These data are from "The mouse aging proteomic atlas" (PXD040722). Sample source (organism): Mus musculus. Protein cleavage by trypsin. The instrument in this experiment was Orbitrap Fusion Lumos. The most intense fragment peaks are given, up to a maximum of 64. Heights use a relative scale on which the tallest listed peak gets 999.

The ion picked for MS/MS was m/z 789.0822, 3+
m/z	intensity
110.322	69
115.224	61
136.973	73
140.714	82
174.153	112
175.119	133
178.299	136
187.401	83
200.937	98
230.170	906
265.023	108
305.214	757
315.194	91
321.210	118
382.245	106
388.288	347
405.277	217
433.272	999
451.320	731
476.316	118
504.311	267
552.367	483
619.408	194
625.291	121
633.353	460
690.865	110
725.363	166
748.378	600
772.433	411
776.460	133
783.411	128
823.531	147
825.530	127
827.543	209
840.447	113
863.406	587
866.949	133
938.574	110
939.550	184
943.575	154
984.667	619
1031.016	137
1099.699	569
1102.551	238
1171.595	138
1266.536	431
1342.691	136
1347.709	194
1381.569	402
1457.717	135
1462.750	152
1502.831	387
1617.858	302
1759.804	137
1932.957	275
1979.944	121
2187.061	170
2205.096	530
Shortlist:
1. (+304.21)-QAEN(+0.98)DSSNDDK(+304.21)TK(+304.21) - very strong, 99%
Chemical formula: C79[13C]21H164N20[15N]6O38; Monoisotopic mass: 2364.2226 Da; Precursor error: +0.9 ppm; Explained intensity: 56%; Cleavages seen: 9 of 12; Residues whose order the peaks leave open: S6-D9
Annotation:
110.322	69	none
115.224	61	none
136.973	73	none
140.714	82	none
174.153	112	none
175.119	133	none
178.299	136	none
187.401	83	none
200.937	98	none
230.170	906	none
265.023	108	none
305.214	757	whole tag
315.194	91	none
321.210	118	none
382.245	106	none
388.288	347	none
405.277	217	a1
433.272	999	b1
451.320	731	y1
476.316	118	a2
504.311	267	b2
552.367	483	y2
619.408	194	none
625.291	121	none
633.353	460	b3
690.865	110	none
725.363	166	none
748.378	600	b4
772.433	411	none
776.460	133	none
783.411	128	precursor-NH3+++
823.531	147	none
825.530	127	none
827.543	209	none
840.447	113	none
863.406	587	b5
866.949	133	y10++
938.574	110	none
939.550	184	none
943.575	154	none
984.667	619	y3
1031.016	137	none
1099.699	569	y4
1102.551	238	none
1171.595	138	none
1266.536	431	b9
1342.691	136	none
1347.709	194	none
1381.569	402	b10
1457.717	135	none
1462.750	152	none
1502.831	387	y8
1617.858	302	y9
1759.804	137	none
1932.957	275	y12
1979.944	121	none
2187.061	170	none
2205.096	530	none